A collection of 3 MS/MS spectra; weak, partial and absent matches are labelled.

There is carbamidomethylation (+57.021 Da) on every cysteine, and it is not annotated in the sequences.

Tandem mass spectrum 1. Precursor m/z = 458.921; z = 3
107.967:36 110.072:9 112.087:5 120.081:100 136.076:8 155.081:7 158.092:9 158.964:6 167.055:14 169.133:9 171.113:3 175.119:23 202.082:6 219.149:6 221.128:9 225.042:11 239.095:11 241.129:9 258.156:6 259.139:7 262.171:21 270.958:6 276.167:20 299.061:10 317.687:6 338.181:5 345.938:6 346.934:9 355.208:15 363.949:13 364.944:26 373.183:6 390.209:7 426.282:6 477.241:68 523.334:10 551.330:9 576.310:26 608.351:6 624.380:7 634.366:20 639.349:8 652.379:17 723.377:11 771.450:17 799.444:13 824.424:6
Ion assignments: R-NH3 immonium (112.09) | F immonium (120.08) | y1-NH3 (158.09) | y1 (175.12) | b5^2+ (262.17) | b5 (523.33) | b6 (624.38) | b7 (771.45)
Peptide candidates:
1. RAPVVTFNTVDR: 90%
Calculated mass: 1373.7415 Da; Bond coverage: 4 of 11; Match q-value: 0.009

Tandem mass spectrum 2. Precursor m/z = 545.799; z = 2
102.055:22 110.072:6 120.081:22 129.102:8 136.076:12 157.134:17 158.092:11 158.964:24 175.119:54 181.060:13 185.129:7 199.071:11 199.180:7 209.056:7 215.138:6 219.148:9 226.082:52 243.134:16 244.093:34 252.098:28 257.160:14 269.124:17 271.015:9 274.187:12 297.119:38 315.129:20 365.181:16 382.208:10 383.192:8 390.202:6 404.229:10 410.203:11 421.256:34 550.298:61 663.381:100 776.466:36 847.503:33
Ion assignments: E immonium (102.06) | F immonium (120.08) | int(AL-CO) (157.13) | y1-NH3 (158.09) | y1 (175.12) | int(AL) (185.13) | int(LE-CO) (215.14) | int(LE) (243.13) | y2-NH3 (257.16) | y2 (274.19) | int(LEF) (390.20) | y3-NH3 (404.23) | b4-H2O (410.20) | y3 (421.26) | y4 (550.30) | y5 (663.38)
Peptide candidates:
1. VQEALEFVR: 80%

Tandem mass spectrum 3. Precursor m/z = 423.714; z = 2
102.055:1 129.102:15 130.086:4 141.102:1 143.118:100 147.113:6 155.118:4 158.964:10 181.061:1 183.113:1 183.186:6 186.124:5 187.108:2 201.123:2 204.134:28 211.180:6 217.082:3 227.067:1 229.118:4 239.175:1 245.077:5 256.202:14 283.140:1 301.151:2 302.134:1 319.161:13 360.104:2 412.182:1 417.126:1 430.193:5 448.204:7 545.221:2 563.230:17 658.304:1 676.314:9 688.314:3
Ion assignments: E immonium (102.06) | y1-H2O (129.10) | y1-NH3 (130.09) | a2 (143.12) | y1 (147.11) | y2-H2O (186.12) | y2-NH3 (187.11) | y2 (204.13) | int(ED-CO) (217.08) | int(ED-H2O) (227.07) | int(ED) (245.08) | a3 (256.20) | y3-H2O (301.15) | y3-NH3 (302.13) | y3 (319.16) | int(EDD) (360.10) | int(EDDG) (417.13) | y5-H2O (545.22) | y5 (563.23) | y6-H2O (658.30) | y6 (676.31)
Peptide candidates:
1. IGIEDDGK: 45%
2. LGIEDDGK: 45%
These differ only by I and L, which have the same mass.

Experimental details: Digested with trypsin.